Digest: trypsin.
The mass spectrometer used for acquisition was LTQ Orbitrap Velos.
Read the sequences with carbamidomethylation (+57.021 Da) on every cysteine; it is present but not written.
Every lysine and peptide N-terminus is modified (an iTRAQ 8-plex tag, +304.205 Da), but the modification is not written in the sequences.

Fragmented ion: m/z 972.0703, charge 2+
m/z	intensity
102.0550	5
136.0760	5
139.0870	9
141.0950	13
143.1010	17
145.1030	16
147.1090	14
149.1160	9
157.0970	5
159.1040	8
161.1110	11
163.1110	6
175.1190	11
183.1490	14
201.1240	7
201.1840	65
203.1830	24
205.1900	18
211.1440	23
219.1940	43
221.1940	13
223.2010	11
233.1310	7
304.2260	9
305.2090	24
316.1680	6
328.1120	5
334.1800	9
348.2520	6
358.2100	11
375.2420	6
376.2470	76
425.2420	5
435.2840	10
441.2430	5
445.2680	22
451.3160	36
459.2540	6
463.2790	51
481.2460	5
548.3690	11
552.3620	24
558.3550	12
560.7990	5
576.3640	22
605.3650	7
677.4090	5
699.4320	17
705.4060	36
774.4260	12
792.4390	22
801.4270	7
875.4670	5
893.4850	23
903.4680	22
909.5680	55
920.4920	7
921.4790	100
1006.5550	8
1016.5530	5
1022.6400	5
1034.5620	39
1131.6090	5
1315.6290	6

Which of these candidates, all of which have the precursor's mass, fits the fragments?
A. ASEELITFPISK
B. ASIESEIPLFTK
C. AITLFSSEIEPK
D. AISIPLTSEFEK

B, namely ASIESEIPLFTK.

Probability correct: 99%
Ions assigned: b6 = 921.4790, b1 = 376.2470, y5 = 909.5680, b2 = 463.2790, b7 = 1034.5620, b4 = 705.4060, y1 = 451.3160, whole tag = 305.2090, y2 = 552.3620, a6 = 893.4850, int. IP = 211.1440, b3 = 576.3640, b5 = 792.4390, b6-18 = 903.4680, b2-18 = 445.2680, y3 = 699.4320, int. IP-28 = 183.1490, b5-18 = 774.4260, b3-18 = 558.3550, a3 = 548.3690, int. PLF = 358.2100, a2 = 435.2840, int. SI = 201.1240, a1 = 348.2520, y6 = 1022.6400, a4 = 677.4090, b8 = 1131.6090, b7-18 = 1016.5530, imm E = 102.0550